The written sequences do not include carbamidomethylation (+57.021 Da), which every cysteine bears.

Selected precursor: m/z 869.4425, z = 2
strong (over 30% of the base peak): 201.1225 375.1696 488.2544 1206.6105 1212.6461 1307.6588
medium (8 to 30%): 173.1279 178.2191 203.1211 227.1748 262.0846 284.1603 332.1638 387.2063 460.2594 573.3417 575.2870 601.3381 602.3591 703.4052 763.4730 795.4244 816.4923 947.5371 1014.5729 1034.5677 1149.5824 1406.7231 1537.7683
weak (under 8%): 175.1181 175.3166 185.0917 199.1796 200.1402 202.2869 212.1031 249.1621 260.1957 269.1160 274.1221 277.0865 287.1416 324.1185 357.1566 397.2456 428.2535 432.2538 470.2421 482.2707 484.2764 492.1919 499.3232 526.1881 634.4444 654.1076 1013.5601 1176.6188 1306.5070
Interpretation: TVMVTGDSMLTAVSVAR
Confidence: 0.99
Modified residues: none; Chemical formula: C72H128N20O25S2; Theoretical neutral mass: 1736.8801 Da; Error: -5.5 ppm; Intensity explained: 34%; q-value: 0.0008; Source protein: Polyamine-transporting ATPase 13A3 (ATP13A3, Q9H7F0); Taxon: Homo sapiens; Observed mass: 1736.870 Da; Order not shown by the fragments: T1-V2, A12-V13, S14-A16
Fragment matches: 173.13: a2; 175.12: y1; 201.12: b2; 332.16: b3; 432.25: y4; 602.36: y6; 703.41: y7; 816.49: y8; 947.54: y9; 1034.57: y10; 1149.58: y11; 1206.61: y12; 1307.66: y13; 1406.72: y14; 1537.77: y15

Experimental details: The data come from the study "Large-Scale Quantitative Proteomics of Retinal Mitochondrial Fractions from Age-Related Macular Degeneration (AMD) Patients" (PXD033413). Sample organism: Homo sapiens. The sample was digested using trypsin. Run on Orbitrap Fusion Lumos.